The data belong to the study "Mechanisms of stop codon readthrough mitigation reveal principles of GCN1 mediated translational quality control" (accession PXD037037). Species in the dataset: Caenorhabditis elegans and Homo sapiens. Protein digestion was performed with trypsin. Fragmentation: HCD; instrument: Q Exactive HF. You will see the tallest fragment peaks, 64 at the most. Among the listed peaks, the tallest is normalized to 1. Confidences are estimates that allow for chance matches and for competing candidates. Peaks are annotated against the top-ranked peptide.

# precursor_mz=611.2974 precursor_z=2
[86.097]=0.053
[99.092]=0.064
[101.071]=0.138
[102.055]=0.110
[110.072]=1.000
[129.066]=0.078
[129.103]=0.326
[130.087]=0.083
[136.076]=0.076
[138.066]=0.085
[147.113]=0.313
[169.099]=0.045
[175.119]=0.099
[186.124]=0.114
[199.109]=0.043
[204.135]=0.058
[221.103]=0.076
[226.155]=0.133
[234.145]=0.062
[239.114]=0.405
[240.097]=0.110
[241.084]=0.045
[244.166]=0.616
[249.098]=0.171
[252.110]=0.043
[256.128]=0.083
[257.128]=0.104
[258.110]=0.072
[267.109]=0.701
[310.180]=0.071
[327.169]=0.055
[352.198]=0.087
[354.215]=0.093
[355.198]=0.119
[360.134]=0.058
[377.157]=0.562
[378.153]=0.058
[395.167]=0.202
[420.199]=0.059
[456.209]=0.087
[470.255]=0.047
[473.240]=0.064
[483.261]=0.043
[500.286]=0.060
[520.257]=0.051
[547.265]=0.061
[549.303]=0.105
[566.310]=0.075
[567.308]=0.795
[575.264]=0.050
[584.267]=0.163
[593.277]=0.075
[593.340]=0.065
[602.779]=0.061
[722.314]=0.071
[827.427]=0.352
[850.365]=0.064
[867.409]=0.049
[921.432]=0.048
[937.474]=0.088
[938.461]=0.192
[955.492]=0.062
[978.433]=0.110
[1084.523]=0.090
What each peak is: 147.11: y1 | 244.17: y2 | 500.29: y4 | 827.43: y7 | 955.49: y8 | 1084.52: y9 | 267.11: b2 | 395.17: b3 | 593.28: b5 | 722.31: b6 | 850.37: b7 | 978.43: b8 | 129.10: y1-H2O | 130.09: y1-NH3 | 226.16: y2-H2O | 354.22: y3-H2O | 355.20: y3-NH3 | 483.26: y4-NH3 | 937.47: y8-H2O | 938.46: y8-NH3 | 249.10: b2-H2O | 377.16: b3-H2O | 575.26: b5-H2O | 239.11: a2 | 602.78: p-NH3(2+) | 199.11: internal-PT | 240.10: internal-EQ-H2O | 258.11: internal-EQ | 327.17: internal-QPT | 456.21: internal-EQPT | 584.27: internal-PTEQQ | 101.07: imm(Q) | 102.06: imm(E) | 110.07: imm(H)
Call: HEQPTEQQPK
Certainty: firm, 99%
Alternative assignments: none found
Mods: none
Elemental formula: C51H80N16O19
Monoisotopic mass: 1220.5786 Da
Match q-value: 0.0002
Source protein: Energy transducer TonB (CELE_ZK546.4, Q23522)
Position in protein: 94-103
Protein's organism: Caenorhabditis elegans
Precursor neutral mass: 1220.580 Da
Order not shown by the fragments: P4-T5